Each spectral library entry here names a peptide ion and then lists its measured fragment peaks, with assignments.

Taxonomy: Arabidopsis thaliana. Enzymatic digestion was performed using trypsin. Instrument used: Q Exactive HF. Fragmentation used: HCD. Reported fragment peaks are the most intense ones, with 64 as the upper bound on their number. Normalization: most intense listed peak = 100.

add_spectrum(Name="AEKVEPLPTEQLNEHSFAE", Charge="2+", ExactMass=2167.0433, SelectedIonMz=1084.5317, mz=[129.1026, 158.0381, 189.6034, 209.2661, 221.6855, 228.1336, 288.8490, 295.0266, 302.0920, 329.1809, 357.2128, 410.2393, 428.2493, 440.2109, 458.2251, 511.2897, 557.2933, 590.2579, 590.7133, 767.4316, 833.3478, 858.4409, 858.9389, 901.9456, 902.4597, 947.4340, 975.4908, 1010.9988, 1075.5044, 1076.0142, 1076.5311, 1401.6431, 1402.6204, 1611.7767, 1612.7557, 1740.8196, 1741.8649], h=[85, 5, 5, 45, 5, 9, 5, 5, 29, 27, 12, 44, 77, 7, 6, 6, 100, 11, 5, 46, 12, 6, 8, 11, 7, 7, 7, 12, 9, 18, 8, 51, 26, 59, 36, 11, 6], ann=["", "", "", "", "", "internal LN", "", "", "", "b3", "internal EKV", "b4-H2O", "b4", "", "", "", "b5", "y5", "", "b7", "y7", "b15++", "b15++ 13C", "b16++", "", "", "b17++", "b18++", "precursor-H2O++", "precursor-NH3++", "", "y12", "", "y14", "", "y15", ""])
Conf.: 0.99

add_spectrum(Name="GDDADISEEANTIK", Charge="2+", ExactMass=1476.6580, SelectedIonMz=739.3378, mz=[110.0716, 127.0508, 129.1026, 130.0866, 136.0760, 145.0605, 147.1126, 159.0765, 173.0556, 175.1192, 187.0718, 201.1241, 209.7249, 209.7494, 216.0985, 231.0613, 244.1656, 259.0928, 260.1968, 270.0724, 288.0826, 301.9772, 302.0983, 313.1151, 314.0977, 331.1249, 341.1095, 359.1198, 361.2442, 387.1861, 391.1002, 401.1690, 410.1312, 415.1831, 427.1826, 428.1407, 438.1268, 446.1525, 456.1359, 474.1465, 475.2892, 541.2254, 542.2136, 546.3221, 559.2346, 561.1733, 569.2228, 587.2306, 614.2446, 623.3163, 675.3665, 722.3160, 727.3297, 728.3196, 737.3466, 804.4120, 873.4313, 874.4244, 891.2412, 891.4424, 891.6490, 1004.5230, 1119.5541, 1190.5872], h=[2, 5, 4, 5, 4, 4, 10, 4, 13, 6, 9, 5, 8, 4, 4, 2, 2, 4, 6, 2, 51, 2, 23, 5, 3, 10, 7, 17, 8, 2, 13, 5, 2, 5, 5, 4, 5, 2, 18, 37, 8, 2, 6, 12, 7, 3, 5, 15, 2, 5, 13, 2, 4, 2, 2, 20, 4, 6, 2, 100, 2, 25, 30, 4], ann=["", "", "y1-H2O", "y1-NH3", "", "a2", "y1", "internal DA-CO", "b2", "", "internal DA", "internal IS", "", "", "internal NT", "internal DD", "", "internal EE", "y2", "b3-H2O", "b3", "", "internal DDA", "", "", "a4", "b4-H2O", "b4", "y3", "internal ADIS", "", "", "", "internal DADI", "", "", "", "a5", "b5-H2O", "b5", "y4", "", "", "y5", "a6", "", "b6-H2O", "b6", "", "", "y6", "", "", "", "", "y7", "y8-H2O", "", "", "y8", "", "y9", "y10", "y11"])
Conf.: 0.99

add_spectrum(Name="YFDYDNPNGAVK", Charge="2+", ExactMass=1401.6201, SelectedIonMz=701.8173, mz=[119.0493, 120.0810, 121.3841, 129.1021, 130.0861, 136.0757, 136.0858, 136.0880, 147.0439, 147.1128, 187.1080, 209.8870, 233.0924, 235.1093, 246.1808, 251.1021, 263.1014, 269.1228, 279.0970, 283.1439, 283.1734, 286.1400, 302.0786, 311.1388, 317.2189, 340.1605, 357.2120, 374.2408, 385.2065, 393.1400, 394.1257, 426.1657, 439.2281, 449.2393, 488.2809, 508.1673, 523.1807, 541.1898, 561.2328, 568.3066, 585.2343, 585.3353, 648.3301, 699.3796, 776.3889, 814.4048, 830.2855, 847.3286, 904.4489, 977.4713, 999.8759, 1017.5331, 1074.4956, 1075.4681, 1092.4955, 1239.5684], h=[3, 29, 2, 3, 4, 93, 1, 1, 1, 7, 1, 6, 1, 1, 5, 8, 4, 1, 4, 100, 2, 4, 3, 20, 1, 3, 2, 8, 4, 1, 2, 28, 4, 1, 2, 1, 1, 1, 3, 2, 2, 32, 2, 21, 1, 23, 1, 3, 1, 22, 1, 2, 3, 4, 60, 9], ann=["", "imm(F)", "", "y1-H2O", "y1-NH3", "imm(Y)", "", "", "", "y1", "", "", "", "internal FD-CO", "y2", "internal DY-CO", "internal FD", "internal PNG", "internal DY", "a2", "", "", "", "b2", "y3", "internal PNGA", "y4-NH3", "y4", "", "internal YDN", "internal DYD", "b3", "internal PNGAV", "", "y5", "internal DYDN", "", "internal FDYD", "", "y6-NH3", "", "y6", "", "y7", "", "y8", "", "", "", "y9", "", "", "y10-H2O", "y10-NH3", "y10", "y11"])
Conf.: 0.99

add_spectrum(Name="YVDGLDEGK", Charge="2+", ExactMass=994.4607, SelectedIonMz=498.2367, mz=[102.0555, 119.0492, 129.1029, 130.0873, 136.0758, 136.0884, 147.0437, 147.1126, 175.1188, 185.1648, 186.1233, 190.1236, 204.1344, 225.9963, 235.1440, 245.0763, 252.0246, 263.1390, 265.6325, 279.9697, 286.1421, 302.0709, 304.1613, 315.1653, 333.1770, 338.1808, 341.9355, 378.1654, 401.1653, 448.2046, 479.8293, 500.2301, 515.2578, 530.2552, 561.2883, 601.2881, 618.3093, 715.3197, 733.3357, 782.3285, 832.4049], h=[1, 3, 8, 1, 99, 1, 1, 2, 5, 2, 1, 2, 10, 2, 100, 2, 1, 16, 2, 17, 4, 3, 4, 6, 12, 1, 2, 2, 4, 11, 1, 1, 1, 4, 2, 1, 23, 4, 80, 2, 13], ann=["imm(E)", "", "y1-H2O", "y1-NH3", "imm(Y)", "", "", "y1", "", "", "y2-H2O", "", "y2", "", "a2", "internal DE", "", "b2", "", "", "internal DGL", "", "", "y3-H2O", "y3", "", "", "b3", "internal DGLD", "y4", "", "", "", "", "y5", "y6-NH3", "y6", "y7-H2O", "y7", "", "y8"])
Conf.: 0.99

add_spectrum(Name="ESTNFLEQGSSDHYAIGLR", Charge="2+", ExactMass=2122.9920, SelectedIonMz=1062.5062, mz=[141.5295, 175.1184, 237.4240, 272.1710, 302.0664, 302.1103, 345.2254, 458.3073, 513.2596, 529.3439, 561.2330, 579.2408, 754.4182, 754.5574, 766.8855, 829.4692, 846.9140, 946.5073, 1031.5232, 1053.5009, 1053.9884, 1175.5796, 1303.6395, 1432.6527, 1433.6792, 1545.7584], h=[14, 69, 15, 38, 74, 97, 69, 19, 19, 28, 25, 25, 20, 20, 19, 31, 20, 23, 21, 36, 60, 100, 61, 66, 25, 25], ann=["", "y1", "", "", "", "", "y3", "y4", "", "y5", "b5-H2O", "b5", "", "", "", "y7", "y15++", "", "y9", "precursor-H2O++", "precursor-NH3++", "y11", "y12", "", "", "y14"])
Conf.: 0.99

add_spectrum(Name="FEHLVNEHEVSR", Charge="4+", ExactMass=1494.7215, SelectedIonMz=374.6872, mz=[102.0554, 103.0545, 110.0717, 120.0810, 136.0760, 157.0109, 159.0068, 162.9517, 175.1195, 185.1655, 193.0206, 207.0269, 209.0057, 209.6901, 209.7093, 212.9920, 221.1034, 223.0223, 225.0192, 233.9640, 239.1150, 246.9403, 249.0984, 251.0164, 253.0144, 262.1519, 267.1087, 270.0110, 271.0055, 277.9542, 283.0244, 284.0279, 285.0205, 288.0234, 289.0173, 295.0068, 295.9630, 296.0092, 297.0050, 299.6709, 302.1004, 312.0243, 313.0164, 314.1631, 315.0146, 327.8827, 329.9525, 330.0328, 331.0266, 361.2191, 362.1813, 380.1937, 407.2131, 414.1769, 427.1936, 435.7076, 438.5485, 444.2228, 485.2413, 490.2620, 541.7847, 627.3206, 756.3603, 870.4077], h=[6, 12, 41, 100, 5, 23, 6, 7, 7, 6, 9, 5, 12, 8, 3, 6, 12, 10, 3, 22, 3, 3, 25, 23, 10, 11, 17, 3, 7, 3, 10, 23, 25, 6, 6, 7, 6, 8, 6, 8, 3, 7, 26, 15, 14, 3, 3, 15, 16, 20, 5, 3, 9, 17, 6, 14, 3, 7, 13, 31, 11, 13, 3, 6], ann=["imm(E)", "", "imm(H)", "imm(F)", "", "", "", "", "y1", "", "", "", "", "", "", "", "", "", "", "", "internal EH-CO", "", "internal EH-H2O", "", "", "y2", "internal EH", "", "", "", "", "", "", "", "", "", "", "", "", "", "", "", "", "y5++", "", "", "", "", "", "y3", "b6-NH3++", "internal EHL", "y10+++", "b3", "y7-NH3++", "y7++", "", "", "y8++", "y4", "y9++", "y5", "y6", "y7"])
Conf.: 0.99